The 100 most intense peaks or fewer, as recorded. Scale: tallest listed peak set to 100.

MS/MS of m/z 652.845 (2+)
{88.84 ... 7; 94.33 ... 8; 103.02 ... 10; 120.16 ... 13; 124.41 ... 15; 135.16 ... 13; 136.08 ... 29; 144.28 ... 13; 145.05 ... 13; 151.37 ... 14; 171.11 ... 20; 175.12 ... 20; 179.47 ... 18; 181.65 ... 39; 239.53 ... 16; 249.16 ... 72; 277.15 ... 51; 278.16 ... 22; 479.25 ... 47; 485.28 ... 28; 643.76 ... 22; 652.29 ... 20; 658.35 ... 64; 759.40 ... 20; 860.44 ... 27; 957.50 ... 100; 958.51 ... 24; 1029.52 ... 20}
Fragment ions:
m/z 175.12: y1 +R
m/z 658.35: y6
m/z 759.40: y7 +T
m/z 860.44: y8 +T
m/z 957.50: y9 +P
m/z 479.25: y9^2+
m/z 277.15: b2 +IY
m/z 249.16: a2
m/z 171.11: int(IG)
m/z 136.08: Y immonium
m/z 278.16: b2 isotope
m/z 958.51: y9 isotope
What it could be: {"IYAPTTPSIGER": "99%"}
Modified residues: none
Molecular formula: C58H93N15O19
Explained intensity: 65%
Measured neutral mass: 1303.675 Da

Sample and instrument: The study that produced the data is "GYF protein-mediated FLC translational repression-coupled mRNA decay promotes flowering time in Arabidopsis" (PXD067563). Organism: Arabidopsis thaliana. Conditions of this sample: material: seedlings; time: 1 week old; genotype: wild type; treatment: GFP-Trap pull-down; extract: GFP-Trap immunoprecipitate, on-bead digest. The sample was digested using trypsin. Spectra were acquired by HCD fragmentation; the instrument was Orbitrap Eclipse.